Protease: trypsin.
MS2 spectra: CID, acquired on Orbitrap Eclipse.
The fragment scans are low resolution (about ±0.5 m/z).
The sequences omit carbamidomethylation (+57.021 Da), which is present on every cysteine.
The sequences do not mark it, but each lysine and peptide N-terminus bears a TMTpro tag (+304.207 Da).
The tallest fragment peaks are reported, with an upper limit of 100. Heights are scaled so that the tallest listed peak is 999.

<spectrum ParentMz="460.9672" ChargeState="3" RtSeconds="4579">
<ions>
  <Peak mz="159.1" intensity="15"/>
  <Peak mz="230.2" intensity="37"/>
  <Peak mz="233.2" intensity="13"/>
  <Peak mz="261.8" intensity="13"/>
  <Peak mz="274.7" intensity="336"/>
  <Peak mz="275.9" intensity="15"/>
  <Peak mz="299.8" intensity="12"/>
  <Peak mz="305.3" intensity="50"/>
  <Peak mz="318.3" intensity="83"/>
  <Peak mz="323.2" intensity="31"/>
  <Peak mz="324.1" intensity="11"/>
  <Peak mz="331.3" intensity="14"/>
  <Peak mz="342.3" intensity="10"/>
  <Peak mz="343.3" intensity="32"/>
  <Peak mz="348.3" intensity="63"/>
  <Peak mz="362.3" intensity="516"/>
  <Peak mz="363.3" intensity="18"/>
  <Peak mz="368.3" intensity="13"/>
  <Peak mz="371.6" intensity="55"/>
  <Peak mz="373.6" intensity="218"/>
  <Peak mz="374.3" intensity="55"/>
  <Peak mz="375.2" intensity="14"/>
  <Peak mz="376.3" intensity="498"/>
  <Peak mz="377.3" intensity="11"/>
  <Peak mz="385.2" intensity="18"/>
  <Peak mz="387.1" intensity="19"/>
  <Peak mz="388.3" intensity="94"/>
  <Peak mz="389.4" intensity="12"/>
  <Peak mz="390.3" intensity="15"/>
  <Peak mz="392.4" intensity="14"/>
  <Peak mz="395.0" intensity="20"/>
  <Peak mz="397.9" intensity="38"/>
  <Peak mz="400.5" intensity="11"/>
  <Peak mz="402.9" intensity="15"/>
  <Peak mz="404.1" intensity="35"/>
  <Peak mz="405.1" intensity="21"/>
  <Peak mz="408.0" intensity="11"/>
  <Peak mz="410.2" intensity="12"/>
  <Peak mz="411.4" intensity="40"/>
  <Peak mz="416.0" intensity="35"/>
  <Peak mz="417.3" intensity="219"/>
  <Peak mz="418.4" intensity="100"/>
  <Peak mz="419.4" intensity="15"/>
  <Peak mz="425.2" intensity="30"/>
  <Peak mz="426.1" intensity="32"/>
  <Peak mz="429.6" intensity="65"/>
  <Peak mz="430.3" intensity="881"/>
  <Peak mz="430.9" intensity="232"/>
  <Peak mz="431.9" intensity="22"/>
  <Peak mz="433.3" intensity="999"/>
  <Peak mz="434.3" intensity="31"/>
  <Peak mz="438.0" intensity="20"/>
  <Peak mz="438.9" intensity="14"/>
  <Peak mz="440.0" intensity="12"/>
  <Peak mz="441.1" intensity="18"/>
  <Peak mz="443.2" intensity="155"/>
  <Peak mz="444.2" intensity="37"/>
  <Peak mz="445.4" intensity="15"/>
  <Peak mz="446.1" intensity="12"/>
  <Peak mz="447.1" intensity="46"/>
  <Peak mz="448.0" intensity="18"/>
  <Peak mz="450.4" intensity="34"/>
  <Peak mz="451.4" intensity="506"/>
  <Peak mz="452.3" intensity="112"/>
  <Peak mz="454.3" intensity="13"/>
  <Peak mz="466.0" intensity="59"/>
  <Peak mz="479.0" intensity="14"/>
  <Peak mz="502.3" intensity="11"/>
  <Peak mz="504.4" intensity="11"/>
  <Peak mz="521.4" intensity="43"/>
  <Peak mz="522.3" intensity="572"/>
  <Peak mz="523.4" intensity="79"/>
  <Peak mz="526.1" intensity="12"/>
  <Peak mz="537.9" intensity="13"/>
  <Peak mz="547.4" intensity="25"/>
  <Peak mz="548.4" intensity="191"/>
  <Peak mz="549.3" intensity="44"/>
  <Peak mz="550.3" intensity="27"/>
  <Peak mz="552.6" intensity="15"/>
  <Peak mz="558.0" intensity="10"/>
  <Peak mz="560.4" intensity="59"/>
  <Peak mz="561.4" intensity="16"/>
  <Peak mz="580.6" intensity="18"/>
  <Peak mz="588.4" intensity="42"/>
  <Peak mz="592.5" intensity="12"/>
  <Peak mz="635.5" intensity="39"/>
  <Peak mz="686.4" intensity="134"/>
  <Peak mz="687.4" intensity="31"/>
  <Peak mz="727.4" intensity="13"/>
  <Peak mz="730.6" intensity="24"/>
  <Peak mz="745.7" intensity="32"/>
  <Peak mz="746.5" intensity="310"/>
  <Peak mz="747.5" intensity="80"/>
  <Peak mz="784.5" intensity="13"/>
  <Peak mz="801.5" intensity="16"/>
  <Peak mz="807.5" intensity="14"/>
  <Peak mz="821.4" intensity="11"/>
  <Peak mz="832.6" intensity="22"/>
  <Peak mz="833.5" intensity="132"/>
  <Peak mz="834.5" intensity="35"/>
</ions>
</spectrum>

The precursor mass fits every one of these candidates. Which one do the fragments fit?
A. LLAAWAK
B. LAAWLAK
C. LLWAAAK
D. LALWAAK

Candidate B: LAAWLAK. Totals of matched b and y ions: 6 for A, 11 for B, 5 for C and 6 for D.

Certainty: firm
Fragment ions:
  451.4 y1
  522.3 y2
  635.5 y3
  318.3 y3^2
  411.4 y4^2
  560.4 b3
  746.5 b4
  373.6 b4^2
  430.3 b5^2
  433.3 y1-18
  452.3 y1 M+1
  523.4 y2 M+1
  561.4 b3 M+1
  747.5 b4 M+1